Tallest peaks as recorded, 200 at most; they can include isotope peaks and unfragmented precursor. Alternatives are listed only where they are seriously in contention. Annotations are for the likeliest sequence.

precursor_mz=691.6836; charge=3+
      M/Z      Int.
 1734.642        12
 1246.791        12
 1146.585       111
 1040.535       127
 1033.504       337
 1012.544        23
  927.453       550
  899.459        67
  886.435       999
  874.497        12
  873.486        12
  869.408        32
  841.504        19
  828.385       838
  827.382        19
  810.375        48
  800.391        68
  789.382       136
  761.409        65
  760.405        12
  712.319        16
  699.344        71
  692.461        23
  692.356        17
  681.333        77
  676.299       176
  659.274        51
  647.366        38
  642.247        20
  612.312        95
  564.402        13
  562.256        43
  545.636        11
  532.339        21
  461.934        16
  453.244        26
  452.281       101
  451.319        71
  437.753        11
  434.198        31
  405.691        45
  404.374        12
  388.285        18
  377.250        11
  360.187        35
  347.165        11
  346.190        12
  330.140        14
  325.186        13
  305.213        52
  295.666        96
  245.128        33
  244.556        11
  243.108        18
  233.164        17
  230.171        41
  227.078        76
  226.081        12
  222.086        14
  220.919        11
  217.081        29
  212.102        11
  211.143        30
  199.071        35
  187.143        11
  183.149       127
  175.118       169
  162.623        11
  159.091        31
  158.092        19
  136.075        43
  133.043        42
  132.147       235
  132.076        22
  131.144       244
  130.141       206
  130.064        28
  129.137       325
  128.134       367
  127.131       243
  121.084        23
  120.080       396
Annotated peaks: 175.118 y1, 347.165 y3, 434.198 y4, 562.256 y5, 676.299 y6, 789.382 y7, 886.435 y8, 1033.504 y9, 1146.585 y10, 452.281 b1, 612.312 b2, 699.344 b3, 828.385 b4, 927.453 b5, 1040.535 b6, 158.092 y1-17, 330.140 y3-17, 659.274 y6-17, 869.408 y8-17, 681.333 b3-18, 810.375 b4-18, 800.391 a4, 899.459 a5, 1012.544 a6, 183.149 int. PL-28, 199.071 int. SE-18, 211.143 int. PL, 217.081 int. SE, 243.108 int. NQ, 245.128 int. FP, 325.186 int. PLN, 453.244 int. PLNQ, 120.080 immonium F, 133.043 immonium C(cam), 305.213 intact tag, 127.131 tag reporter, 128.134 tag reporter, 129.137 tag reporter, 130.141 tag reporter, 131.144 tag reporter, 132.147 tag reporter, 121.084 immonium F+i
Putative peptide: [+304.2071]-FC[+57.0215]SEVIFPLNQSGDR (confidence 0.99)
Mods: a TMTpro tag on the N-terminus and carbamidomethylation on C2
Calculated mass: 2072.0322 Da
Matched intensity: 87%
Measured neutral mass: 2072.029 Da

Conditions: Protein digestion was performed with trypsin. Instrument: Orbitrap Exploris 480. Note that fragments of known charge are reported as if singly charged.